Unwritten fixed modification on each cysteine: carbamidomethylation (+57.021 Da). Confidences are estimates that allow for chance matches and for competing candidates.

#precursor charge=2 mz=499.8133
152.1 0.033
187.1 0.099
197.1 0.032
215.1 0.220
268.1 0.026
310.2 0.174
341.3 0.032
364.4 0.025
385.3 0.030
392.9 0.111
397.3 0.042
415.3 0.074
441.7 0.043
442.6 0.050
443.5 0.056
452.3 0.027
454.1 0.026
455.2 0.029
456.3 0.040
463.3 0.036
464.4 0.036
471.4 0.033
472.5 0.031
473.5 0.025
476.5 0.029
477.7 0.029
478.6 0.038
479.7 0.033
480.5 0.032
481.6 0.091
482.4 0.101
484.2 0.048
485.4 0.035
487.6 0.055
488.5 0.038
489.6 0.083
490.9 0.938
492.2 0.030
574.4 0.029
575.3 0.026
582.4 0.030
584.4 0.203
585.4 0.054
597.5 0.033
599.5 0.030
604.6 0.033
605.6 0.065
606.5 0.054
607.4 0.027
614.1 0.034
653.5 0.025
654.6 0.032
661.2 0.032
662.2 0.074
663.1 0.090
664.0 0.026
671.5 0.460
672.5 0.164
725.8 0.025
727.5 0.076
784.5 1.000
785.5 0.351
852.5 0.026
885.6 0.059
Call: LTISPNLLK 99%
Mods: none
Mass error: -5.1 ppm
Intensity explained: 67%
Bonds covered: 5 of 8
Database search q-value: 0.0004
Stretches of unproven order: P5-L8
Ion assignments: 784.5 is y7; 490.9 is precursor-H2O++; 671.5 is y6; 785.5 is y7 M+1; 215.1 is b2; 584.4 is y5; 310.2 is b3-H2O; 672.5 is y6 M+1; 392.9 is y7++; 187.1 is a2; 415.3 is b4; 885.6 is y8; 585.4 is y5 M+1; 397.3 is b4-H2O; 197.1 is b2-H2O; 852.5 is b8

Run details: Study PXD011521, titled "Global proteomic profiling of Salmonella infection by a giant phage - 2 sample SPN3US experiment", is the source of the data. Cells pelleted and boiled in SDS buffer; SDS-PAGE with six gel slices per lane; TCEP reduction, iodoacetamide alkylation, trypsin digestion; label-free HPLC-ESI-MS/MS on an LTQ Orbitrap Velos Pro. Enzyme used for proteolysis: trypsin. Analysis was carried out on LTQ Orbitrap Velos. Fragment masses are of low resolution, good to about 0.5 m/z.